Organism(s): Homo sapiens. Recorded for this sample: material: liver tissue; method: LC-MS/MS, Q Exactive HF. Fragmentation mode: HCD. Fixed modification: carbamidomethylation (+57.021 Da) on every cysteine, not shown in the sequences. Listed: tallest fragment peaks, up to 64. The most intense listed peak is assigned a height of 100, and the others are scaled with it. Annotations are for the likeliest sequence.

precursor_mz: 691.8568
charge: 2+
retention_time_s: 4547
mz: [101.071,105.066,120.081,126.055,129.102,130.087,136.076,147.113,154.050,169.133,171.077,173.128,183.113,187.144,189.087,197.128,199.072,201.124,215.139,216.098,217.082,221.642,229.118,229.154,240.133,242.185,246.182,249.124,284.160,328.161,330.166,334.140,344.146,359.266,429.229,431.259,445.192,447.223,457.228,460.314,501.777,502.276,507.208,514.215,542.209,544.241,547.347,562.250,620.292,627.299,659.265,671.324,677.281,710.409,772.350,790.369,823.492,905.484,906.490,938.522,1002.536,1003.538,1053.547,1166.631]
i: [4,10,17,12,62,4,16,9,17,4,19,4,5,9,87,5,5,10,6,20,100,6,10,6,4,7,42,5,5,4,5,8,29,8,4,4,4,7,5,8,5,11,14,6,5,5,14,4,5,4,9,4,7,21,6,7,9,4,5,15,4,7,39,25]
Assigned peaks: 136.076 is imm. Y, 187.144 is int(TI-CO), 189.087 is a2, 197.128 is int(TI-H2O), 199.072 is b2-H2O, 201.124 is int(ID-CO), 215.139 is int(TI), 217.082 is b2, 229.118 is int(ID), 229.154 is y2-NH3, 242.185 is int(IK), 246.182 is y2, 330.166 is b3, 344.146 is int(IDD), 359.266 is y3, 445.192 is b4, 457.228 is int(IDDL), 460.314 is y4, 507.208 is int(DDLY), 542.209 is b5-H2O, 547.347 is y5, 710.409 is y6, 823.492 is y7, 938.522 is y8, 1053.547 is y9, 1166.631 is y10
Top hit: SQ[Deamidated]IDDLYSTIKV
Reliability: 99%
Chemical formula: C61H99N13O23; Mass error: +1.0 ppm; Intensity explained: 61%; Backbone bonds with an ion: 9 of 11; Neutral mass: 1381.699 Da